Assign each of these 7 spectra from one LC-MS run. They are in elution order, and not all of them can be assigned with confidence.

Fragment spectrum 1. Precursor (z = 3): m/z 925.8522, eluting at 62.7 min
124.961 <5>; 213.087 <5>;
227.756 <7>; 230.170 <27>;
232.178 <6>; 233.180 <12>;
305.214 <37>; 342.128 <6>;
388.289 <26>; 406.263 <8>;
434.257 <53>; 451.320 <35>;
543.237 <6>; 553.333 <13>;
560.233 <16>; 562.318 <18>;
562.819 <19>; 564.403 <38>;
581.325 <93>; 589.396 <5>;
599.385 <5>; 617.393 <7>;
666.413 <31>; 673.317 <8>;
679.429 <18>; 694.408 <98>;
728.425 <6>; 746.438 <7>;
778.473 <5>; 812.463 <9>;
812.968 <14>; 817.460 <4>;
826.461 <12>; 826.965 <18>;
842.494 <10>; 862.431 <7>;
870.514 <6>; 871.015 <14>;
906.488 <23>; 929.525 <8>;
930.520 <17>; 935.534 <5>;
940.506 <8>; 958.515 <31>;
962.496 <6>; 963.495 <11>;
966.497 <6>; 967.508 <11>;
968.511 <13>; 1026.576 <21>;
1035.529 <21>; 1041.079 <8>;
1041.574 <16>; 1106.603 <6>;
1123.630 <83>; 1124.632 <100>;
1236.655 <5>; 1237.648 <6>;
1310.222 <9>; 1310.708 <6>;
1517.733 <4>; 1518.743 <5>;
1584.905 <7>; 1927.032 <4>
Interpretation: [TMTpro]-EFIPDEPSK[TMTpro]PPSYDIK[TMTpro] as its M+1 isotope (secure, 99%)
Assigned peaks: 1124.632 (y7+ isotope), 694.408 (b3+), 581.325 (b2+), 1123.630 (y7+), 434.257 (b1+), 564.403 (y2+), 305.214 (tag ion), 451.320 (y1+), 666.413 (a3+), 958.515 (b12-NH3++), 906.488 (b5+), 1026.576 (y6+), 1035.529 (b6+), 562.819 (y7++ isotope), 562.318 (y7++), 826.965 (b9++ isotope), 679.429 (y3+), 930.520 (y5+ isotope), 1041.574 (y13++ isotope), 560.233 (internal PPSYD), 871.015 (y10++ isotope), 553.333 (a2+), 826.461 (b9++), 842.494 (y4+), 1041.079 (y13++), 406.263 (a1+), 929.525 (y5+), 673.317 (internal PPSYDI), 617.393 (internal PSK[TMTpro]), 746.438 (internal EPSK[TMTpro]), 342.128 (internal PDE), 870.514 (y10++), 1106.603 (y7-NH3+), 778.473 (y8++), 213.087 (internal PD), 599.385 (internal PSK[TMTpro]-H2O), 817.460 (b9-H2O++)

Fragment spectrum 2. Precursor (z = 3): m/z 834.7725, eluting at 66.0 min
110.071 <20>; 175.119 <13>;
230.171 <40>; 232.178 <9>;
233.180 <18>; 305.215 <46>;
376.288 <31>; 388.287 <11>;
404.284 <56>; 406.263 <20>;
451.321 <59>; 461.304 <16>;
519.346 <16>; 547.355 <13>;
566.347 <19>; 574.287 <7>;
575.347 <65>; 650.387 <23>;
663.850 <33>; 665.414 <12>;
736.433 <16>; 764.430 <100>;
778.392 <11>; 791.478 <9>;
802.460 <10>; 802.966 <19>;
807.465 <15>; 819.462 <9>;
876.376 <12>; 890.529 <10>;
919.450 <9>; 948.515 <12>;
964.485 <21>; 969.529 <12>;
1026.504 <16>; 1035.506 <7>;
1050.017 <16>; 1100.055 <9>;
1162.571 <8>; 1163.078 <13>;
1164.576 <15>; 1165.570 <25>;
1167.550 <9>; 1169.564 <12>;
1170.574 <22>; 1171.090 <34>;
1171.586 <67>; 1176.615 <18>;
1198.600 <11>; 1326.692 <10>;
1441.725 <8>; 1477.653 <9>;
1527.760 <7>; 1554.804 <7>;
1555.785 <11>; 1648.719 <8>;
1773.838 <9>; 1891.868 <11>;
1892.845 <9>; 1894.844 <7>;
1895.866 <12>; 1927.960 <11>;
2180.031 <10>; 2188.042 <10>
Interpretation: no confident match

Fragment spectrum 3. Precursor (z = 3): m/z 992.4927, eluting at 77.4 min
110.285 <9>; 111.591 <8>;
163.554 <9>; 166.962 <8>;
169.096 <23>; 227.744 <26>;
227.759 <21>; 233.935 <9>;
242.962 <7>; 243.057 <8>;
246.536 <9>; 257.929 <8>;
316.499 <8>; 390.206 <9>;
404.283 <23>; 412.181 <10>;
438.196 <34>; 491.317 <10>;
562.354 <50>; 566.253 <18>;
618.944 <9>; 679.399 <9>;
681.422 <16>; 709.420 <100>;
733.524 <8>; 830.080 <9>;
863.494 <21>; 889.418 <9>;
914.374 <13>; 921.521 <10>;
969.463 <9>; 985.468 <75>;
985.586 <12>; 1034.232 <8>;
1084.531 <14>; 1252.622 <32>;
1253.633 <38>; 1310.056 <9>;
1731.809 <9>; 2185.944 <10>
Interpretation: [TMTpro]-VSAFPGPADQMTDTPAVPSTFYSQR as its M+1 isotope (probable, 90%)
Assigned peaks: 709.420 (b4+), 985.468 (y8+), 562.354 (b3+), 1253.633 (y11+ isotope), 438.196 (internal PGPAD), 1252.622 (y11+), 169.096 (internal PA), 404.283 (b1+), 863.494 (b6+), 566.253 (internal PGPADQ), 681.422 (a4+), 1084.531 (y9+), 412.181 (internal PADQ), 491.317 (b2+), 390.206 (y3+)

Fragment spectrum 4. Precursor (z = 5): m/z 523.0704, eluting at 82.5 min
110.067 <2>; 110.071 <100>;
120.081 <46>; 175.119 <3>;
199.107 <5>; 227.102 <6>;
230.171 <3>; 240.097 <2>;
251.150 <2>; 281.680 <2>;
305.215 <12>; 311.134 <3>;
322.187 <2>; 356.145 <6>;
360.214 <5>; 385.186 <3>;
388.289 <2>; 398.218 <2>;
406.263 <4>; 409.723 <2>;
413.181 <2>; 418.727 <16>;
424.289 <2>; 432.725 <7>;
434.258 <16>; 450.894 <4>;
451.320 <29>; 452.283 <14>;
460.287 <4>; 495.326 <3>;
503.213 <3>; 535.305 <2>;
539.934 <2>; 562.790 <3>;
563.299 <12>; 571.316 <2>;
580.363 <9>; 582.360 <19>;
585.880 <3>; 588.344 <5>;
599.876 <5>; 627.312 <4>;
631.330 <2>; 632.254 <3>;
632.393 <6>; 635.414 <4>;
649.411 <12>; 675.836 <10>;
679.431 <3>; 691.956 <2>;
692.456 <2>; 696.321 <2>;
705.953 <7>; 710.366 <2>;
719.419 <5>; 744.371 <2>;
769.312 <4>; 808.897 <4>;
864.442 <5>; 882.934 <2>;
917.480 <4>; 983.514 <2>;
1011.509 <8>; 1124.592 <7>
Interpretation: [TMTpro]-EEFT[Dehydrated]AFLHPEEFEHMK[TMTpro] (probable, 85%) or anything else (outside chance, 15%)
Assigned peaks: 110.071 (imm H), 120.081 (imm F), 451.320 (y1+), 582.360 (y2+), 434.258 (b1+), 563.299 (b2+), 305.215 (tag ion), 675.836 (y8++), 1011.509 (b6+), 1124.592 (b7+), 227.102 (internal PE), 356.145 (internal PEE), 719.419 (y3+), 360.214 (y3++), 864.442 (b5+), 199.107 (internal PE-CO), 769.312 (internal PEEFEH), 450.894 (y8+++), 627.312 (y7++), 406.263 (a1+), 808.897 (b11++), 632.254 (internal PEEFE), 562.790 (y6++), 503.213 (internal PEEF), 251.150 (internal LH), 631.330 (b8++), 535.305 (a2+), 710.366 (b3+), 983.514 (a6+), 744.371 (b10++), 398.218 (internal FLH)

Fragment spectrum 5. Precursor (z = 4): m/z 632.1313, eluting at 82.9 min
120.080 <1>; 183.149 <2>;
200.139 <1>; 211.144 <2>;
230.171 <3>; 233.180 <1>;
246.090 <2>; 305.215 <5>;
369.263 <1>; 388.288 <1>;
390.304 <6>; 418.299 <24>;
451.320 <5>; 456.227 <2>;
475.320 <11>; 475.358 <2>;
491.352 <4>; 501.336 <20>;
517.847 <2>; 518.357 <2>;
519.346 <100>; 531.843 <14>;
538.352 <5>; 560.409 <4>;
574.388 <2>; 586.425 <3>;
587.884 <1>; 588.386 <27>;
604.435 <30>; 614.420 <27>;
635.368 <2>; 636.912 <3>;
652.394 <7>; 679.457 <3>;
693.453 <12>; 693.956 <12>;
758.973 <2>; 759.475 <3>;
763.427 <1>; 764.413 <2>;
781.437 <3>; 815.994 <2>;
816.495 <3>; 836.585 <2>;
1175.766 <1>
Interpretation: [TMTpro]-K[TMTpro]VPELPLMNLENSK[TMTpro] as its M+1 isotope (secure, 99%)
Assigned peaks: 588.386 (b5++), 531.843 (b4++), 693.956 (b7++ isotope), 693.453 (b7++), 652.394 (y3+), 451.320 (y1+), 305.215 (tag ion), 538.352 (y2+), 636.912 (b6++), 781.437 (y4+), 816.495 (b9++ isotope), 759.475 (b8++ isotope), 815.994 (b9++), 758.973 (b8++), 635.368 (y3-NH3+), 764.413 (y4-NH3+), 836.585 (b2+), 456.227 (internal PLMN), 763.427 (y4-H2O+), 1175.766 (b5+), 369.263 (b1++)

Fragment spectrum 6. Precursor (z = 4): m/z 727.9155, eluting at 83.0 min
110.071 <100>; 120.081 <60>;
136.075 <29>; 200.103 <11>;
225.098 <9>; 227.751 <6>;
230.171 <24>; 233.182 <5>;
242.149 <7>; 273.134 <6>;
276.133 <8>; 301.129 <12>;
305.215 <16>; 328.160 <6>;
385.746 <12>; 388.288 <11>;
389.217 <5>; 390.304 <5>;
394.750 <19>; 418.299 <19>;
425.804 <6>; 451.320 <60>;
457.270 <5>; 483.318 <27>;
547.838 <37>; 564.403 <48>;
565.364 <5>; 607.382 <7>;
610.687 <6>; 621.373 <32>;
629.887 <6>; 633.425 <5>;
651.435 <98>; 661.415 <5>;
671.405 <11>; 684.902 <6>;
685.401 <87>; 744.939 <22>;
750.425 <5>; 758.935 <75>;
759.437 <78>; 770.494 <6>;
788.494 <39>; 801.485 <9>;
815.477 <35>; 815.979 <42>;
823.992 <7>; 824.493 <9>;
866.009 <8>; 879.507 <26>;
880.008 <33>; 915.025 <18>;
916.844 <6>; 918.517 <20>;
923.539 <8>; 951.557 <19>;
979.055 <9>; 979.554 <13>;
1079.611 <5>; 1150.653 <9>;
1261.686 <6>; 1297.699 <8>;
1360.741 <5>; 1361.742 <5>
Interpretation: [TMTpro]-IK[TMTpro]DEFQFLQAQYHSLK[TMTpro] as its M+1 isotope (probable, 95%)
Assigned peaks: 110.071 (imm H), 651.435 (y3+), 685.401 (b6++), 759.437 (b7++ isotope), 758.935 (b7++), 451.320 (y1+), 120.081 (imm F), 564.403 (y2+), 815.979 (b8++ isotope), 788.494 (y4+), 547.838 (b4++), 815.477 (b8++), 880.008 (b9++ isotope), 621.373 (b5++), 136.075 (imm Y), 483.318 (b3++), 879.507 (b9++), 394.750 (y4++), 418.299 (b1+), 951.557 (y5+), 915.025 (b10++), 305.215 (tag ion), 979.554 (b11++ isotope), 301.129 (internal YH), 385.746 (y4-H2O++), 200.103 (internal QA), 979.055 (b11++), 225.098 (internal HS), 1150.653 (y7+), 276.133 (internal FQ), 242.149 (internal LQ), 328.160 (internal QAQ), 425.804 (b2++), 1261.686 (y8-NH3+), 273.134 (internal YH-CO), 390.304 (a1+), 1079.611 (y6+), 389.217 (internal QFL), 633.425 (y3-H2O+), 750.425 (b7-NH3++)

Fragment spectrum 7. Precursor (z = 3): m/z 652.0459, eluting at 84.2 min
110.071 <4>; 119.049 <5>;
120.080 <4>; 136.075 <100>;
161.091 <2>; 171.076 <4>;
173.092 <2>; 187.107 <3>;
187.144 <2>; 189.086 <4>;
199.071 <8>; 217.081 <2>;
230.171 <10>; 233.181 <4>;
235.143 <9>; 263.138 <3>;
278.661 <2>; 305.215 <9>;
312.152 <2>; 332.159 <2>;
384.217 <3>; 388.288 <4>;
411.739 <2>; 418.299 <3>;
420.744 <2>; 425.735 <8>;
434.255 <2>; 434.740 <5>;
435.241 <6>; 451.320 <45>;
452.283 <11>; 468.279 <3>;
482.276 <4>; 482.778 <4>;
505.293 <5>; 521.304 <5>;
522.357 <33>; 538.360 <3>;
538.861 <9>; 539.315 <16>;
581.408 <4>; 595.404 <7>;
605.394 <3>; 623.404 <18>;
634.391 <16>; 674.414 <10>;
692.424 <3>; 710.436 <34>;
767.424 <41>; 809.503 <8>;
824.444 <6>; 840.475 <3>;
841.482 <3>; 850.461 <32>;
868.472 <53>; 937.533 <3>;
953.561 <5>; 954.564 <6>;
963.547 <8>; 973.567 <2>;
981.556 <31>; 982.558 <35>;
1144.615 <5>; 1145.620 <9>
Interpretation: [TMTpro]-FSLDTLYVSTAK[TMTpro] as its M+1 isotope (secure, 99%)
Assigned peaks: 136.075 (imm Y), 868.472 (b5+), 451.320 (y1+), 767.424 (b4+), 982.558 (b6+ isotope), 710.436 (y4+), 522.357 (y2+), 850.461 (b5-H2O+), 981.556 (b6+), 623.404 (y3+), 539.315 (b2+), 634.391 (b3-H2O+), 452.283 (b1+), 305.215 (tag ion), 1145.620 (b7+ isotope), 235.143 (internal YV-CO), 963.547 (b6-H2O+), 809.503 (y5+), 199.071 (internal DT-H2O), 954.564 (y6-H2O+), 1144.615 (b7+), 953.561 (a6+), 521.304 (b2-H2O+), 120.080 (imm F), 171.076 (internal ST-H2O), 189.086 (internal ST), 841.482 (a5+ isotope), 692.424 (y4-H2O+), 263.138 (internal YV), 187.107 (internal VS), 605.394 (y3-H2O+), 840.475 (a5+), 217.081 (internal DT), 173.092 (internal TA), 161.091 (internal ST-CO)

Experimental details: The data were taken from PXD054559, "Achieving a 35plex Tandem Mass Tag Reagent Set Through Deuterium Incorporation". Species of origin: Homo sapiens. Sample conditions: material: cells. Peptides were generated by digestion with trypsin. Peptide fragmentation: HCD.